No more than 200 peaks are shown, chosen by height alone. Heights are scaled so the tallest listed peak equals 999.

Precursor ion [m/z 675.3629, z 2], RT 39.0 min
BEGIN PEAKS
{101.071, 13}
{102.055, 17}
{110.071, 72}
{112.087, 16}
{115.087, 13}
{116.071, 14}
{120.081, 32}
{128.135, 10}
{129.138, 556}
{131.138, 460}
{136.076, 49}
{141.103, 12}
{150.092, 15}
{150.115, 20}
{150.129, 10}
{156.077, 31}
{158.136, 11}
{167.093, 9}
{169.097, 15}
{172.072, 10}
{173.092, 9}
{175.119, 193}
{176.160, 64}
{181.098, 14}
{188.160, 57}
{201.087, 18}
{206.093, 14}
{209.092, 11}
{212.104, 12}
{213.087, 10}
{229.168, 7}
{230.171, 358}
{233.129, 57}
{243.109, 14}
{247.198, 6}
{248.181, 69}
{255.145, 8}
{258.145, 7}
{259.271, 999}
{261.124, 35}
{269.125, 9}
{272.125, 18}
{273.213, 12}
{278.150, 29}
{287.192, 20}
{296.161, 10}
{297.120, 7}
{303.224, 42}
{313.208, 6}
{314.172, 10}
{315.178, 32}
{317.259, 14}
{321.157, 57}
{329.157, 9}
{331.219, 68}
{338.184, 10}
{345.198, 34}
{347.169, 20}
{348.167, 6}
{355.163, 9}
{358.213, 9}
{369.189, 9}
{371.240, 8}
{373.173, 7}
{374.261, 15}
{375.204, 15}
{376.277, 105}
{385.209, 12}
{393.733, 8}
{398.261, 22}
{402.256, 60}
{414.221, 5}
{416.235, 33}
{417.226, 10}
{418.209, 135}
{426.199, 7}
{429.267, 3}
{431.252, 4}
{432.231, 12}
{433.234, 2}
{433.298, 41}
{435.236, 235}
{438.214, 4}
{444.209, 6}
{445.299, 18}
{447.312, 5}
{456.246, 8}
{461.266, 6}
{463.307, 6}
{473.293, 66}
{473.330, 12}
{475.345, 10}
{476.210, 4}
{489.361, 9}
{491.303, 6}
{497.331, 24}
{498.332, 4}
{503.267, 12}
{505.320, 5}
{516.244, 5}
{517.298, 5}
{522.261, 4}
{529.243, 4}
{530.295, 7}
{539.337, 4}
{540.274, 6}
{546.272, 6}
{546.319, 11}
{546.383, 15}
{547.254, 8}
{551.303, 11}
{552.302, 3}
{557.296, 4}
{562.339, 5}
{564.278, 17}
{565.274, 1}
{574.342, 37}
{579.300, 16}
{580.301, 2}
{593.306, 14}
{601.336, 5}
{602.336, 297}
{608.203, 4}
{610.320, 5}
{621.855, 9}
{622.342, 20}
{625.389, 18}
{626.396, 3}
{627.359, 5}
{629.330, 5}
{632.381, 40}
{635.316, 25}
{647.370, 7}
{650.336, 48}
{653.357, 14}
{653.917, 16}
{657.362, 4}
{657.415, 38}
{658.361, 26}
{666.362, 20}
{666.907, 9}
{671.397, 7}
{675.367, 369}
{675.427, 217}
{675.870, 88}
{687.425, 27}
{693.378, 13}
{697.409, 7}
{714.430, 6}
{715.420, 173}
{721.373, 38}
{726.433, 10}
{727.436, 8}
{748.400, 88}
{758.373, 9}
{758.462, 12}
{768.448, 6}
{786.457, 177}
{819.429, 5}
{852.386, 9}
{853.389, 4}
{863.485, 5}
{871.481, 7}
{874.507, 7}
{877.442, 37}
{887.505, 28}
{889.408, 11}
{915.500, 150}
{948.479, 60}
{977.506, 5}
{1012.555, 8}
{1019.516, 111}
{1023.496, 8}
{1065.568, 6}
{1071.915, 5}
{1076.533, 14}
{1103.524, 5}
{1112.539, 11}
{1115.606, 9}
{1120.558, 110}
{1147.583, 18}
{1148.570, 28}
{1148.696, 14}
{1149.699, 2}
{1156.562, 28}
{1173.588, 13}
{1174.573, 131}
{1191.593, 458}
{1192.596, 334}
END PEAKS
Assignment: (tmt)-TAAEIAEPYR
Confidence in the match: confident
Mods: a TMT 6/10/11-plex tag on the N-terminus
Calculated monoisotopic mass: 1348.7190 Da
Mass error: -5.7 ppm
Share of listed intensity explained: 50%
Bonds covered: 9 of 9
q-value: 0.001
Taxon: Bacillus subtilis
Neutral mass: 1348.711 Da
Explained peaks: 175.119 = y1, 338.184 = y2, 435.236 = y3, 564.278 = y4, 635.316 = y5, 748.400 = y6, 877.442 = y7, 948.479 = y8, 1019.516 = y9, 331.219 = b1, 402.256 = b2, 473.293 = b3, 602.336 = b4, 715.420 = b5, 786.457 = b6, 915.500 = b7, 1012.555 = b8, 321.157 = y2-NH3, 417.226 = y3-H2O, 418.209 = y3-NH3, 546.272 = y4-H2O, 547.254 = y4-NH3, 697.409 = b5-H2O, 768.448 = b6-H2O, 303.224 = a1, 374.261 = a2, 445.299 = a3, 574.342 = a4, 687.425 = a5, 758.462 = a6, 887.505 = a7, 666.362 = precursor-H2O++, 675.367 = precursor++, 272.125 = internal-AAE, 296.161 = internal-AEI-H2O, 314.172 = internal-AEI, 385.209 = internal-AAEI, 102.055 = immonium E, 112.087 = immonium R-NH3, 136.076 = immonium Y, 230.171 = whole tag, 128.135 = reporter, 129.138 = reporter, 131.138 = reporter, 675.870 = precursor++ isotope

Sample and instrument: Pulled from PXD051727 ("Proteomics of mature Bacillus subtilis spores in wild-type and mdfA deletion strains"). Source species: Bacillus subtilis PY79. Experimental condition: strain: PY79; material: mature spores; extract: high pH reversed-phase peptide fraction; fraction: 2. Proteolysis: trypsin. Spectrometer: Orbitrap Fusion.